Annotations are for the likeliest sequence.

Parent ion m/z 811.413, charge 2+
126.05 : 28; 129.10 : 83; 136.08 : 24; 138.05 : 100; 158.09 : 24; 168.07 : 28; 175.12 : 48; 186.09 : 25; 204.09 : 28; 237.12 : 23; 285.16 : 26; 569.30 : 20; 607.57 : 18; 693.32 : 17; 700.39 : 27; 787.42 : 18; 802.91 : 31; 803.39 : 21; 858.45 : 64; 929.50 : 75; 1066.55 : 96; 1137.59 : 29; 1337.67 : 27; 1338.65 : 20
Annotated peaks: a(2)+ 158.09, y(1)+ 175.12, b(2)+ 186.09, b(3)+ 285.16, y(11)++ 569.30, b(7)+ 693.32, y(6)+ 700.39, y(7)+ 787.42, precursor-NH3++ 802.91, y(8)+ 858.45, y(9)+ 929.50, y(10)+ 1066.55, y(11)+ 1137.59, y(13)+ 1337.67
Proposed peptide: NAVEAAHAASPGWGKR [firm]
PTMs: none
Chemical formula: C70H108N24O21
Monoisotopic mass: 1620.8121 Da
Share of listed intensity explained: 58%
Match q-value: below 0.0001
Taxon: Dreissena polymorpha
Observed mass: 1620.811 Da
Order not fixed by the main ion series: N1-A2, E4-A5, P11-K15

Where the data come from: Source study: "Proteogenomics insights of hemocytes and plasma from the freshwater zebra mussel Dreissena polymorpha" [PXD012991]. The origin of the sample is Dreissena polymorpha. Proteolysis: trypsin. Analysis was carried out on Q Exactive.